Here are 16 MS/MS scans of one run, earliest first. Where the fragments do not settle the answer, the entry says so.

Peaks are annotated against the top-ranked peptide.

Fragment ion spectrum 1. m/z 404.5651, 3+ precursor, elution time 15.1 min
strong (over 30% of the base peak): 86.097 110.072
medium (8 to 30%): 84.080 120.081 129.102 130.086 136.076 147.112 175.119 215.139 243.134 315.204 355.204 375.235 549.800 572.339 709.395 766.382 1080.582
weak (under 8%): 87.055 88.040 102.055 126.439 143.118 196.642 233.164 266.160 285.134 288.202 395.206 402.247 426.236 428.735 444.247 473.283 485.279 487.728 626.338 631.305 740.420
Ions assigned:
147.112: y1 +K
315.204: y3 +PA
444.247: y4 +E
572.339: y5 +K
709.395: y6 +H
355.204: y6++
428.735: y7++ +F
485.279: y8++ +L
549.800: y9++ +E
243.134: b2 +IE
129.102: y1-H2O
130.086: y1-NH3
426.236: y4-H2O
1080.582: y9-H2O
215.139: a2
266.160: HK internal
285.134: FH internal
395.206: HKE internal
84.080: imm. K-NH3
86.097: imm. L/I
102.055: imm. E
110.072: imm. H
120.081: imm. F
Assignment: IELFHKEPAK, secure
Theoretical neutral mass: 1210.6710 Da | Mass error: +2.0 ppm | Share of listed intensity explained: 80% | Bond coverage: 8 of 9 | Protein match: 5-oxoprolinase (SMACR_03136, A0A8S8ZXX1) | Neutral mass: 1210.673 Da

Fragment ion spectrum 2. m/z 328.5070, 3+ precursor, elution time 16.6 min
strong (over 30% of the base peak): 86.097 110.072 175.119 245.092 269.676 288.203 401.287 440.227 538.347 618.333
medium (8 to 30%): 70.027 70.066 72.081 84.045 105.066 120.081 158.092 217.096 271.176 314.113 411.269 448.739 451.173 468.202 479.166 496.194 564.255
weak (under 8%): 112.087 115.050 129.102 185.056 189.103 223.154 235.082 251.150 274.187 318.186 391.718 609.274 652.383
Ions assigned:
175.119: y1 +R
288.203: y2 +L
401.287: y3 +I
538.347: y4 +H
269.676: y4++
318.186: y5++ +N[-17.0265]
391.718: y6++ +F
448.739: y7++ +N
158.092: y1-NH3
271.176: y2-NH3
618.333: y5-NH3
440.227: y7-NH3++
185.056: b2-NH3
217.096: FN[-17.0265]-CO internal
223.154: HI-CO internal
235.082: N[-17.0265]H internal
245.092: FN[-17.0265] internal
251.150: HI internal
496.194: NFN[-17.0265]H internal
86.097: imm. L/I
110.072: imm. H
112.087: imm. R-NH3
120.081: imm. F
Assignment: SNFN[-17.0265]HILR, favoured
Neutral mass: 982.499 Da

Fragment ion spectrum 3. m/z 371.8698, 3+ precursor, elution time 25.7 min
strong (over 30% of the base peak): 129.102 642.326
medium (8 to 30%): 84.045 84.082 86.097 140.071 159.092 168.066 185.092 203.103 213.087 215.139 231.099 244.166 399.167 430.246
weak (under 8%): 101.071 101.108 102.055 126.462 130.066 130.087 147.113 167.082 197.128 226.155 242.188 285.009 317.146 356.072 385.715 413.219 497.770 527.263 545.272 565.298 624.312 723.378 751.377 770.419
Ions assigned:
147.113: y1 +K
244.166: y2 +P
430.246: y3 +W
545.272: y4 +D
642.326: y5 +P
770.419: y6 +K
385.715: y6++
231.099: b2 +TE
129.102: y1-H2O
130.087: y1-NH3
226.155: y2-H2O
413.219: y3-NH3
527.263: y4-H2O
624.312: y5-H2O
497.770: y8-H2O++
213.087: b2-H2O
203.103: a2
242.188: IK internal
399.167: PDW internal
84.045: imm. E-H2O
84.082: imm. K-NH3
86.097: imm. L/I
101.108: imm. K
102.055: imm. E
159.092: imm. W
Assignment: TEIKPDWPK, secure
Theoretical neutral mass: 1112.5866 Da | Mass error: +0.9 ppm | Share of listed intensity explained: 86% | Bond coverage: 7 of 8 | Protein match: STI1 domain-containing protein (SMACR_01394, A0A8S8ZUE7) | Neutral mass: 1112.588 Da

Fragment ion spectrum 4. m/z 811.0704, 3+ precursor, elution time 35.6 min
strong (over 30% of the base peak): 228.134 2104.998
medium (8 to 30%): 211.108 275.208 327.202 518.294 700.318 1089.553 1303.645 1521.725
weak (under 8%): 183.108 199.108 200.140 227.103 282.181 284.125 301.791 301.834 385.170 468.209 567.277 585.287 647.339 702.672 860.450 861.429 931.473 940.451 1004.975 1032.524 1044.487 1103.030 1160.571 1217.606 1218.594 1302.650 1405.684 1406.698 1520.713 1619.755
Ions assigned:
275.208: y2 +KK
518.294: y5 +GAD
647.339: y6 +E
860.450: y8 +NV
931.473: y9 +A
1032.524: y10 +T
1089.553: y11 +G
1160.571: y12 +A
1217.606: y13 +G
1405.684: y15 +TS
1520.713: y16 +D
2104.998: y22
228.134: b2 +IN
327.202: b3 +V
1044.487: y22-NH3++
211.108: b2-NH3
200.140: a2
199.108: PE-CO internal
227.103: PE internal
284.125: PEG internal
385.170: PEGT internal
585.287: PEGTTV internal
1406.698: y15 iso1
1521.725: y16 iso1
Assignment: INVPEGTTVDTSGAGTANVEGADKK, secure
Theoretical neutral mass: 2430.1874 Da | Mass error: +0.8 ppm | Share of listed intensity explained: 82% | Bond coverage: 13 of 24 | Protein match: Calpain catalytic domain-containing protein (SMACR_04079, A0A8S8ZMG9) | Neutral mass: 2430.189 Da

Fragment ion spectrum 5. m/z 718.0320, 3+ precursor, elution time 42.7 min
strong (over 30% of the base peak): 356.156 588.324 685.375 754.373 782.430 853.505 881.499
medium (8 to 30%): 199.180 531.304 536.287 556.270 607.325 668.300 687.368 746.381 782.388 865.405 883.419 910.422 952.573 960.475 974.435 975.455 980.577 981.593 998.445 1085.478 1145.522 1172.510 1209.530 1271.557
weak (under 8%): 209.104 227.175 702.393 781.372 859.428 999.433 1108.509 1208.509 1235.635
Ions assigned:
356.156: y3 +HAE
556.270: y5 +TV
754.373: y7 +PT
883.419: y8 +E
998.445: y9 +D
1085.478: y10 +S
1172.510: y11 +S
1271.557: y12 +V
531.304: b4
588.324: b5 +G
685.375: b6 +P
782.430: b7 +P
881.499: b8 +V
980.577: b9 +V
865.405: y8-H2O
853.505: a8
952.573: a9
209.104: HA internal
Assignment: RQFVGPPVVSSDEPTTVHAE, probable
Theoretical neutral mass: 2151.0596 Da | Mass error: +6.7 ppm | Share of listed intensity explained: 71% | Bond coverage: 12 of 19 | Protein match: ubiquitinyl hydrolase 1 (SMACR_08750, A0A8S9A009) | Neutral mass: 2151.074 Da

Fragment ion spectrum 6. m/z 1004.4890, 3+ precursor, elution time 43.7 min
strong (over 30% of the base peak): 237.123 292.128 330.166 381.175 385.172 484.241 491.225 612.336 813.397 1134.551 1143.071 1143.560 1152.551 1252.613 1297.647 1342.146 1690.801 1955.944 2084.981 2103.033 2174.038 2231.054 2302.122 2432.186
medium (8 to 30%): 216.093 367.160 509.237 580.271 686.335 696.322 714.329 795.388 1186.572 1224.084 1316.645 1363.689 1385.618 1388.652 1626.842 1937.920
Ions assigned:
237.123: y2 +FA
381.175: y4 +SG
509.237: y5 +Q
580.271: y6 +A
1385.618: y14
330.166: b3 +TVE
714.329: b7
813.397: b8 +V
1626.842: b15
1143.071: b22++
2432.186: b23 +F
491.225: y5-H2O
696.322: b7-H2O
795.388: b8-H2O
1134.551: b22-NH3++
686.335: a7
292.128: SGF internal
385.172: EPAS internal
484.241: EEKP internal
612.336: PASEVK internal
Assignment: TVEPASEVKPTTEEKPQTSSSAFAQSGFA, probable
Theoretical neutral mass: 3010.4407 Da | Mass error: +1.5 ppm | Share of listed intensity explained: 47% | Bond coverage: 9 of 28 | Protein match: RanBD1 domain-containing protein (SMACR_01674, A0A8S9A463) | Neutral mass: 3010.445 Da

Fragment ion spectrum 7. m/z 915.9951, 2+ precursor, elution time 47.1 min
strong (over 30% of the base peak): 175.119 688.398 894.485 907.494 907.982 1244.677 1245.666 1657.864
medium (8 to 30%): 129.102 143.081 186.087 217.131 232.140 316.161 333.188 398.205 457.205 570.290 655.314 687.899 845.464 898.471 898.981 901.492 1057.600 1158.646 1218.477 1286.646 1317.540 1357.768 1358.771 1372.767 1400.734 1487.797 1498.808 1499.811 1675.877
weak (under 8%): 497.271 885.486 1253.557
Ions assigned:
175.119: y1 +R
232.140: y2 +G
333.188: y3 +T
687.899: y12++
143.081: b2 +AA
457.205: b5 +GQE
570.290: b6 +I
1286.646: b12
1498.808: b14 +LV
316.161: y3-NH3
1244.677: y11-NH3
1357.768: y12-NH3
1358.771: y12-NH3 iso1
1499.811: b14 iso1
Assignment: AAGQEISTRPFQLVTGR, probable
Theoretical neutral mass: 1829.9748 Da | Mass error: +0.5 ppm | Share of listed intensity explained: 28% | Bond coverage: 7 of 16 | Protein match: S-(hydroxymethyl)glutathione dehydrogenase (SMACR_06557, A0A8S8ZYN4) | Neutral mass: 1829.976 Da

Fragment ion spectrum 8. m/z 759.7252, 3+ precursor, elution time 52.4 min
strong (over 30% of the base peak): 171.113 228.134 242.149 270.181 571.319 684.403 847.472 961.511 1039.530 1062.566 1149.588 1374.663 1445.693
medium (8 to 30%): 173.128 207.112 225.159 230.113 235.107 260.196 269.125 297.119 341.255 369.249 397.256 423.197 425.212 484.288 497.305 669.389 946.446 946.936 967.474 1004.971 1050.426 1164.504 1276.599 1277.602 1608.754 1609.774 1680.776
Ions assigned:
260.196: y2 +LK
397.256: y3 +H
484.288: y4 +S
571.319: y5 +S
684.403: y6 +I
847.472: y7 +Y
961.511: y8 +N
1062.566: y9 +T
1149.588: y10 +S
1374.663: y13 +N[-17.0265]GA
1445.693: y14 +A
1608.754: y15 +Y
171.113: b2 +IG
270.181: b3 +V
369.249: b4 +V
497.305: b5 +Q
669.389: b7 +TA
946.446: y18-NH3++
1039.530: b11-H2O
341.255: a4
207.112: AY-CO internal
228.134: VQ internal
230.113: QT internal
235.107: AY internal
297.119: AN[-17.0265]GA internal
425.212: ISSH internal
Assignment: IGVVQTAYAN[-17.0265]GASTNYISSHLK, favoured
Neutral mass: 2276.154 Da

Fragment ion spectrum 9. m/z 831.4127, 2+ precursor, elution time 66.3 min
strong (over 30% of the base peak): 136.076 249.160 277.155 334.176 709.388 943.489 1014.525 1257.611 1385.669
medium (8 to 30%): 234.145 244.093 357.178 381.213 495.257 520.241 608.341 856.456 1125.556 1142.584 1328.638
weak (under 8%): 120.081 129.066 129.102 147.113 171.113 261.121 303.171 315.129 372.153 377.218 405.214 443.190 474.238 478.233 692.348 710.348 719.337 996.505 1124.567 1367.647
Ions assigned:
147.113: y1 +K
234.145: y2 +S
381.213: y3 +F
495.257: y4 +N
608.341: y5 +L
709.388: y6 +T
856.456: y7 +F
943.489: y8 +S
1014.525: y9 +A
1142.584: y10 +Q
1257.611: y11 +D
1328.638: y12 +A
1385.669: y13 +G
277.155: b2 +YL
334.176: b3 +G
405.214: b4 +A
520.241: b5 +D
719.337: b7 +QA
129.102: y1-H2O
478.233: y4-NH3
1124.567: y10-H2O
1125.556: y10-NH3
1367.647: y13-H2O
249.160: a2
377.218: a4
129.066: GA internal
171.113: LG internal
244.093: DQ internal
315.129: ADQ internal
357.178: LGAD internal
372.153: GADQ internal
120.081: imm. F
136.076: imm. Y
Assignment: YLGADQASFTLNFSK, secure
Theoretical neutral mass: 1660.8097 Da | Mass error: +0.7 ppm | Share of listed intensity explained: 96% | Bond coverage: 13 of 14 | Protein match: Glutamate decarboxylase (SMACR_12755, A0A8S8ZNC3) | Neutral mass: 1660.811 Da

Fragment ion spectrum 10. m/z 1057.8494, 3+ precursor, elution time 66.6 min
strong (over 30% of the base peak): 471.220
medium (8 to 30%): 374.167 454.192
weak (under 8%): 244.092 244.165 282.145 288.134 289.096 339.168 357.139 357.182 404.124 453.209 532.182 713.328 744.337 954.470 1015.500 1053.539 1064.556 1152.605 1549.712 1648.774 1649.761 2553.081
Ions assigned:
374.167: y4
471.220: y5 +P
1648.774: y16
744.337: b6
954.470: b8 +PL
1053.539: b9 +V
1152.605: b10 +V
357.139: y4-NH3
453.209: y5-H2O
454.192: y5-NH3
244.092: QD internal
282.145: PPS internal
289.096: C[+57.0215]Q internal
339.168: PPSG internal
404.124: QDC[+57.0215] internal
532.182: QDC[+57.0215]Q internal
Assignment: VLQDC[+57.0215]QPLVVGGQEYKEDLGTNSGLPPSGN, uncertain
Neutral mass: 3170.526 Da

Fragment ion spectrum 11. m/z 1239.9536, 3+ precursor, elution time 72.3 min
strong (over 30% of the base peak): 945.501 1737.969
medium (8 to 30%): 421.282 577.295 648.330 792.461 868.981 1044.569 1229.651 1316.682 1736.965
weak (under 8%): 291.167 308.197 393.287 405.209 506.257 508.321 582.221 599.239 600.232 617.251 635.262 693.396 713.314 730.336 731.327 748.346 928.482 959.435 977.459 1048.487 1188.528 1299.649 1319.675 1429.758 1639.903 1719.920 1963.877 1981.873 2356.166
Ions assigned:
291.167: y3 +SGK
405.209: y4 +N
506.257: y5 +T
577.295: y6 +A
648.330: y7 +A
945.501: y10 +PSI
1044.569: y11 +V
1229.651: y13 +GQ
1316.682: y14 +S
1429.758: y15 +I
1639.903: y17 +PL
1736.965: y18 +P
868.981: y18++
635.262: b7
748.346: b8 +I
977.459: b10 +TQ
1048.487: b11 +A
928.482: y10-NH3
1299.649: y14-NH3
1719.920: y18-NH3
617.251: b7-H2O
730.336: b8-H2O
731.327: b8-NH3
959.435: b10-H2O
1963.877: b21-NH3
308.197: PPL internal
421.282: PPLI internal
1737.969: y18 iso1
Assignment: SNSTSSAITQASASQGGVMTNPPLISGQVPSIAATNSGK as its M+1 isotope, probable
Theoretical neutral mass: 3715.8323 Da | Share of listed intensity explained: 88% | Bond coverage: 16 of 38 | Protein match: CAC2 (cac2, A0A8S9A1E3) | Neutral mass: 3716.839 Da (M+1 peak)

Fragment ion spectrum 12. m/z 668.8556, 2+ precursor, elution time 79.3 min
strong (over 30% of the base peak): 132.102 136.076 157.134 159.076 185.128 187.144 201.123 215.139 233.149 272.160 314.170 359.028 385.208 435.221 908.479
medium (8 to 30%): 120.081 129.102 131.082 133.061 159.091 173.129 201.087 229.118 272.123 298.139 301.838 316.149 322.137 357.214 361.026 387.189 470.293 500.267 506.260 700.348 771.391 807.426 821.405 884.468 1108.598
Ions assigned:
132.102: y1 +L
233.149: y2 +T
185.128: b2 +LA
314.170: b3 +E
385.208: b4 +A
884.468: b9
215.139: y2-H2O
272.160: y3-H2O
435.221: y4-H2O
506.260: y5-H2O
821.405: y8-H2O
157.134: a2
357.214: a4
131.082: GT-CO internal
159.076: GT internal
201.087: AE internal
272.123: AEA internal
298.139: TDV-H2O internal
316.149: TDV internal
322.137: YGT internal
387.189: TDVA internal
136.076: imm. Y
Assignment: LAEAITDVAYGTL, secure
Theoretical neutral mass: 1335.6922 Da | Mass error: +3.3 ppm | Share of listed intensity explained: 66% | Bond coverage: 6 of 12 | Protein match: glutaryl-CoA dehydrogenase (ETF) (SMACR_08739, A0A8S9A4F0) | Neutral mass: 1335.697 Da

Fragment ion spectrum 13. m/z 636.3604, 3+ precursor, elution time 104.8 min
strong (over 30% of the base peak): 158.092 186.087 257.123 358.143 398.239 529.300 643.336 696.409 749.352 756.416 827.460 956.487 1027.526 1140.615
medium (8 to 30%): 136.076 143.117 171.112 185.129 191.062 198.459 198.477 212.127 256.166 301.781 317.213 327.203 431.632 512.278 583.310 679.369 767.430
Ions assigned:
317.213: y3 +AVK
529.300: y5 +PN[+0.9840]
643.336: y6 +N
756.416: y7 +I
827.460: y8 +A
956.487: y9 +E
1027.526: y10 +A
1140.615: y11 +I
186.087: b2 +NA
257.123: b3 +A
512.278: b6 +IAA
583.310: b7 +A
696.409: b8 +L
767.430: b9 +A
679.369: b8-NH3
158.092: a2
143.117: AV-CO internal
171.112: AV internal
185.129: AI internal
Assignment: NAAIAAALAIAEAINPN[+0.9840]AVK, probable
Theoretical neutral mass: 1906.0524 Da | Mass error: +3.7 ppm | Share of listed intensity explained: 76% | Bond coverage: 13 of 19 | Protein match: Elongation factor 3 (SMACR_03040, A0A8S8ZNZ7) | Neutral mass: 1906.059 Da

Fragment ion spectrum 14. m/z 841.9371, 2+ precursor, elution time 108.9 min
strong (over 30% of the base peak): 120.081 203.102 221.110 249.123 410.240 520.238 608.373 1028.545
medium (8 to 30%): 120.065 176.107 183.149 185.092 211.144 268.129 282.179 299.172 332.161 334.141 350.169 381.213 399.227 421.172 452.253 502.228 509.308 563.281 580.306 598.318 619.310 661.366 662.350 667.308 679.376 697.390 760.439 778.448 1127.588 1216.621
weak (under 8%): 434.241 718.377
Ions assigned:
120.065: y1 +T
221.110: y2 +T
399.227: b4
598.318: b6 +AQ
697.390: b7 +V
1216.621: b12
203.102: y2-H2O
350.169: y3-H2O
268.129: b3-H2O
381.213: b4-H2O
452.253: b5-H2O
580.306: b6-H2O
679.376: b7-H2O
778.448: b8-H2O
183.149: PL-CO internal
211.144: PL internal
249.123: FT internal
282.179: PLA internal
299.172: AQV internal
334.141: GFE internal
410.240: PLAQ internal
421.172: SGFE internal
509.308: PLAQV internal
608.373: PLAQVV internal
120.081: imm. F
Assignment: STPLAQVVSGFEVFTT, probable
Theoretical neutral mass: 1681.8563 Da | Mass error: +2.0 ppm | Share of listed intensity explained: 71% | Bond coverage: 6 of 15 | Protein match: Ribosome maturation protein SDO1/SBDS N-terminal domain-containing protein (SMACR_04847, A5AC82) | Neutral mass: 1681.860 Da

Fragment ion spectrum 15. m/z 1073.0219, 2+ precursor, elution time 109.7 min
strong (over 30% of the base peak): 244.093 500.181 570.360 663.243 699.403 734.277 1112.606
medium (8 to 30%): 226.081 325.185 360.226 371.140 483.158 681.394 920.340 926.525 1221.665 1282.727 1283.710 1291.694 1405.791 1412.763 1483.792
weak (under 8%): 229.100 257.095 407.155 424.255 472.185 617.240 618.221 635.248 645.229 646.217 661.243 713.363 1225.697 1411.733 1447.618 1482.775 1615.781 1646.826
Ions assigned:
360.226: y3 +NVK
570.360: y5 +PL
699.403: y6 +E
926.525: y8 +NI
1112.606: y9 +W
1225.697: y10 +I
1282.727: y11 +G
1411.733: y12 +E
1482.775: y13 +A
257.095: b2 +C[+39.9949]I
371.140: b3 +N
500.181: b4 +E
663.243: b5 +Y
734.277: b6 +A
920.340: b8 +EG
681.394: y6-H2O
483.158: b4-NH3
645.229: b5-H2O
646.217: b5-NH3
229.100: a2
472.185: a4
635.248: a5
226.081: NE-H2O internal
244.093: NE internal
325.185: PLN internal
407.155: NEY internal
424.255: PLNV internal
Assignment: C[+39.9949]INEYAEGIWNIEPLNVK, favoured
Neutral mass: 2144.029 Da

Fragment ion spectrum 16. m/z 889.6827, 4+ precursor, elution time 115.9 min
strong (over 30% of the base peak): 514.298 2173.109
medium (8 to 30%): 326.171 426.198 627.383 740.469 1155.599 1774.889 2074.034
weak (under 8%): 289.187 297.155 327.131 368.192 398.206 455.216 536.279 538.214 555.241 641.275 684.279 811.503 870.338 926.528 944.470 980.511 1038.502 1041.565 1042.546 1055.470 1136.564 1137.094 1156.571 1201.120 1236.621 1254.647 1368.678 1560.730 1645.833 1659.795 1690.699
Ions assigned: no assignments
Assignment: no peptide assigned
Neutral mass: 3554.702 Da

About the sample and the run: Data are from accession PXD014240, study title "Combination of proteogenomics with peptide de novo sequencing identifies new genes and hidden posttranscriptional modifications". Organism of origin: Sordaria macrospora. The sample: strain: R19027 (wild type); genotype: wild type; genome: PRJNA391581; material: mycelium; time: 7 days; medium: BMM liquid medium; method: trypsin digestion, pH 8. The peptides result from digestion with trypsin.